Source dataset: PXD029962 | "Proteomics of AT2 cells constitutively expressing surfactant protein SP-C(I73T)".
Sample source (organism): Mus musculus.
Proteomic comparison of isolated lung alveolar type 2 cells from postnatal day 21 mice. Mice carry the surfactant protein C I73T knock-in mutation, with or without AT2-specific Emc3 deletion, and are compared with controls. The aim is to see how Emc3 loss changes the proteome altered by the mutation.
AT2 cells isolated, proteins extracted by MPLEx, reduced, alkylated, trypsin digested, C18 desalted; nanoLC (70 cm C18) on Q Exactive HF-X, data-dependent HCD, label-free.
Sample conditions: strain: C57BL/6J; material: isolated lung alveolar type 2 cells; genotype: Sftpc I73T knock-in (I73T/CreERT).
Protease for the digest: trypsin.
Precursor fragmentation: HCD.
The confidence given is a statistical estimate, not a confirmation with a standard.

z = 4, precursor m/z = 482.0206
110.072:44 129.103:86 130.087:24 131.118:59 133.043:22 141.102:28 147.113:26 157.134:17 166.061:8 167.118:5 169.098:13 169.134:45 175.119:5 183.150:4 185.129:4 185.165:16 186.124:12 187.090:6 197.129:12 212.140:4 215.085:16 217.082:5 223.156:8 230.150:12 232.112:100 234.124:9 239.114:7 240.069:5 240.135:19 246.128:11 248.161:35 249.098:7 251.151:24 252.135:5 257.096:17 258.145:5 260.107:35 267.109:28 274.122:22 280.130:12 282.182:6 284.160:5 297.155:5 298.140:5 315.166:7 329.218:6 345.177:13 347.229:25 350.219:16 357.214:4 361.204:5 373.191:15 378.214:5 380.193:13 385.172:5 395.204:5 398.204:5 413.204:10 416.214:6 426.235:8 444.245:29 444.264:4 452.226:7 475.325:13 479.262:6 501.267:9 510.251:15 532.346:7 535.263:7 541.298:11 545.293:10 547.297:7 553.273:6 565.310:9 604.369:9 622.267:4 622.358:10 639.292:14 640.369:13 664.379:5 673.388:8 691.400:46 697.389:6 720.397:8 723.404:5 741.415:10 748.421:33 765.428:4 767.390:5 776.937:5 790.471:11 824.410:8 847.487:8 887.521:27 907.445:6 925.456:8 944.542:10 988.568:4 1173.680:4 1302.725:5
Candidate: LC(+57.02)VLHEK(+57.02)TPVSEKVTK
Confidence in the match: 75%
Lower-ranked matches: LC(+57.02)VLH(+57.02)EKTPVSEKVTK 10%; LC(+57.02)VLHE(+57.02)KTPVSEKVTK 5%
Species: Bos taurus
Measured neutral mass: 1924.053 Da
Fragment matches, taking the likeliest candidate: imm H at 110.072 | y1-H2O at 129.103 | y1-NH3 at 130.087 | imm C(cam) at 133.043 | y1 at 147.113 | y2-H2O at 230.150 | a2 at 246.128 | y2 at 248.161 | b2 at 274.122 | PVS internal at 284.160 | y3-H2O at 329.218 | SEK internal at 345.177 | y3 at 347.229 | VLH internal at 350.219 | EKV internal at 357.214 | b3 at 373.191 | LHE internal at 380.193 | EK(+57.02)T-H2O internal at 398.204 | PVSE internal at 413.204 | EK(+57.02)T internal at 416.214 | VSEK internal at 444.245 | y8++ at 444.264 | HEK(+57.02) internal at 452.226 | y4 at 475.325 | VLHE internal at 479.262 | C(+57.02)VLH internal at 510.251 | PVSEK internal at 541.298 | HEK(+57.02)T internal at 553.273 | LHEK(+57.02) internal at 565.310 | y5 at 604.369 | PVSEKV internal at 640.369 | y6-H2O at 673.388 | y6 at 691.400 | y12++ at 720.397 | y13++ at 776.937 | y7 at 790.471 | y8 at 887.521 | y9 at 988.568 | y10 at 1173.680 | y11 at 1302.725